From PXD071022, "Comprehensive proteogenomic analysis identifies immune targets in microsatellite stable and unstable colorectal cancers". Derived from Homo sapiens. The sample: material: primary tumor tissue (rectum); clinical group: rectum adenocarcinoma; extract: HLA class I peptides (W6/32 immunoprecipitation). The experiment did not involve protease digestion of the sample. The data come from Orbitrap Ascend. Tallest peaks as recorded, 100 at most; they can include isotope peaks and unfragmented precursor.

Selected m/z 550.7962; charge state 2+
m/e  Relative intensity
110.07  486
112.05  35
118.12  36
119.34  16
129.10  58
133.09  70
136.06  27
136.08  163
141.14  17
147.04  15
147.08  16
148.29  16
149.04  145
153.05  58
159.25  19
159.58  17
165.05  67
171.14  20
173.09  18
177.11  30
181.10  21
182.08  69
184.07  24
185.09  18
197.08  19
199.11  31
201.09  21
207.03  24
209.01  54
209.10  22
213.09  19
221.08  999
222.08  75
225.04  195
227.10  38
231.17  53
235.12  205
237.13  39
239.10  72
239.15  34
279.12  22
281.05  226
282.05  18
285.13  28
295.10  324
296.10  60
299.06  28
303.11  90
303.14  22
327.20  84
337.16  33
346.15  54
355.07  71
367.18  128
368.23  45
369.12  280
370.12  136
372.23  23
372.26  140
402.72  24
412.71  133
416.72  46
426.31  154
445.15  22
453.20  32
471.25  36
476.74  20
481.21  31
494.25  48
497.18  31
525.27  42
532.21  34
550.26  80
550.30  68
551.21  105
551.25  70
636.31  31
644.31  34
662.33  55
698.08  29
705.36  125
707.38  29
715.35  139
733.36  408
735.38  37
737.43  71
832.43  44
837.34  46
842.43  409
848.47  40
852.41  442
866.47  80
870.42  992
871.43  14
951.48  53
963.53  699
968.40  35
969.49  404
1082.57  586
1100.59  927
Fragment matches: 110.07 (imm H), 231.17 (y2), 235.12 (b2), 337.16 (int. QAH), 346.15 (b3-H2O), 367.18 (b7 2+), 368.23 (y3), 525.27 (int. PEAVQ), 644.31 (b6-H2O), 662.33 (b6), 715.35 (b7-H2O), 733.36 (b7), 737.43 (y7), 842.43 (a8), 848.47 (y8-H2O), 852.41 (b8-H2O), 866.47 (y8), 870.42 (b8), 871.43 (b8 13C), 951.48 (b9-H2O), 963.53 (y9), 969.49 (b9), 1100.59 (parent)
Best match: HPEAVQAHVL
Certainty: 0.99
Not ruled out: none close
Elemental formula: C49H77N15O14
Mass error: +0.4 ppm
Intensity explained: 49%
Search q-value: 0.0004
Species: Homo sapiens
Observed mass: 1099.578 Da
Residues the ladder does not order: A4-Q6